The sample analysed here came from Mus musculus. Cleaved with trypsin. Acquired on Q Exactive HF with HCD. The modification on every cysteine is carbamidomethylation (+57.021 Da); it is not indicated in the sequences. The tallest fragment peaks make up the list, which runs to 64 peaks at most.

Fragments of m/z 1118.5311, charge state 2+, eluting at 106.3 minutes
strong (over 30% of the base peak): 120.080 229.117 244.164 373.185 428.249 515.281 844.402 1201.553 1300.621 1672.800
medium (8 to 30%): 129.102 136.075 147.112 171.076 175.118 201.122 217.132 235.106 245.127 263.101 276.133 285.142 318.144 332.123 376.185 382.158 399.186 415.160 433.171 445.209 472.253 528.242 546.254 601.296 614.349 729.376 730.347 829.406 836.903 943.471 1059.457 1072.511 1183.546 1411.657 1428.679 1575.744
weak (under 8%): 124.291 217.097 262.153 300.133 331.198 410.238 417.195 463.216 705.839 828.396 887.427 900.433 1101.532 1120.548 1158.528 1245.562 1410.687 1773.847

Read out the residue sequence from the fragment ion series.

Since the precursor at m/z 1118.5311 has charge 2+, its neutral mass is 2235.048 Da.

The y-ion series, read from the C-terminus, with a start of 19.018 (water plus a proton):
y1 147.112: +128.094 = K
y2 244.164: +97.052 = P
y3 331.198: +87.034 = S
y4 428.249: +97.051 = P
y5 515.281: +87.032 = S
y6 614.349: +99.068 = V
y7 729.376: +115.027 = D
y8 844.402: +115.026 = D
y9 943.471: +99.069 = V
y10 1072.511: +129.040 = E
y11 1201.553: +129.042 = E
y12 1300.621: +99.068 = V
y13 1428.679: +128.058 = Q
y14 1575.744: +147.065 = F
y15 1672.800: +97.056 = P
y16 1773.847: +101.047 = T
Taking the last y ion from MH+ leaves 462.21 = residues left unassigned

Reading from the N-terminal end, the b series starts at a proton (1.007):
b2 229.117: +228.110 = a gap consistent with D + L/I, or E + V, or M + P
b3 376.185: +147.068 = F
b4 463.216: +87.031 = S

So far the sequence reads [228.110]FSTPFQVEEVDDVSPSPK, with masses in place of the unread parts.

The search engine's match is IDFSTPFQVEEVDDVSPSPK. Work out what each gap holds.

- ID: calculated 228.111, observed 228.110
Whole peptide: calculated 2235.058 Da, measured 2235.048.

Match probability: 0.99
Matched peaks: imm. F = 120.080 | y1-H2O = 129.102 | y1 = 147.112 | a2 = 201.122 | internal FS-H2O = 217.097 | internal PF-CO = 217.132 | b2 = 229.117 | internal FS = 235.106 | y2 = 244.164 | internal PF = 245.127 | internal DF = 263.101 | internal FQ = 276.133 | y3 = 331.198 | internal PFQ = 373.185 | b3 = 376.185 | internal DVSP = 399.186 | y4-H2O = 410.238 | y4 = 428.249 | b4-H2O = 445.209 | b4 = 463.216 | internal PFQV = 472.253 | y5 = 515.281 | y10-NH3²⁺ = 528.242 | b5-H2O = 546.254 | internal PFQVE = 601.296 | y6 = 614.349 | y13-H2O²⁺ = 705.839 | y7 = 729.376 | y15-NH3²⁺ = 828.396 | y15²⁺ = 836.903 | y8 = 844.402 | y16²⁺ = 887.427 | y9 = 943.471 | y10 = 1072.511 | y11-H2O = 1183.546 | y11 = 1201.553 | y12 = 1300.621 | y13-NH3 = 1411.657 | y13 = 1428.679 | y14 = 1575.744 | y15 = 1672.800 | y16 = 1773.847